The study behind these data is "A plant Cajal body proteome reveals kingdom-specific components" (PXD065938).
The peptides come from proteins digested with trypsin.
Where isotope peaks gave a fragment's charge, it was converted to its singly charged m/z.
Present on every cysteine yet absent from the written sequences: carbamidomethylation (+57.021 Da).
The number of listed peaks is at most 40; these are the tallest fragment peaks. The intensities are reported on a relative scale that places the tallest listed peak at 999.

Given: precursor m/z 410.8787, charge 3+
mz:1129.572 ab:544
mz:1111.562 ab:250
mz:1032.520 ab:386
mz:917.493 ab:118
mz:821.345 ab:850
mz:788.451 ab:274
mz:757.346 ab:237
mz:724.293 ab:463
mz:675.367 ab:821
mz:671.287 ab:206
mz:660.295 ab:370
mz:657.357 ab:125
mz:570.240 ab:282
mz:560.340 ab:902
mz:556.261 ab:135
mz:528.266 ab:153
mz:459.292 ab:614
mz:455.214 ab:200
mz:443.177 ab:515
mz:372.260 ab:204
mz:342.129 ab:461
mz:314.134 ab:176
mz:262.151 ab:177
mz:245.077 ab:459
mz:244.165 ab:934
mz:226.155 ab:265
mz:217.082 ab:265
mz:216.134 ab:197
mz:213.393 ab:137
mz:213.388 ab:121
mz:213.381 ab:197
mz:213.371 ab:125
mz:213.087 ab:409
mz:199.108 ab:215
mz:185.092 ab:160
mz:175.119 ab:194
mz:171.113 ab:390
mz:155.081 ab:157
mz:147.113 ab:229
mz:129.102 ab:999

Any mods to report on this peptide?
No, nothing to report.

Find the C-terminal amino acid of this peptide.
Lysine, written K.

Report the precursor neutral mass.
Subtract 1.00728 from the m/z and multiply the result by 3: 1229.614 Da.

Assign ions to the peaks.
y1 +K = 147.113, y2 +P = 244.165, y3 +K = 372.260, y4 +S = 459.292, y5 +T = 560.340, y6 +D = 675.367, y7 +I = 788.451, y8 +E = 917.493, y9 +D = 1032.520, y10 +P = 1129.572, b2 +TP = 199.108, b3 +D = 314.134, b4 +E = 443.177, b5 +I = 556.261, b6 +D = 671.287, y1-H2O = 129.102, y2-H2O = 226.155, y6-H2O = 657.357, y10-H2O = 1111.562, a2 = 171.113, a5 = 528.266, int. PD-CO = 185.092, int. PD = 213.087, int. SK = 216.134, int. DT = 217.082, int. DE = 245.077, int. PDE = 342.129, int. PDEI = 455.214, int. PDEID = 570.240

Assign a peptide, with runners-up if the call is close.
TPDEIDTSKPK
Probability: 0.99

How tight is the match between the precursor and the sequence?
The calculated m/z is 410.8786, so the error is +0.3 ppm.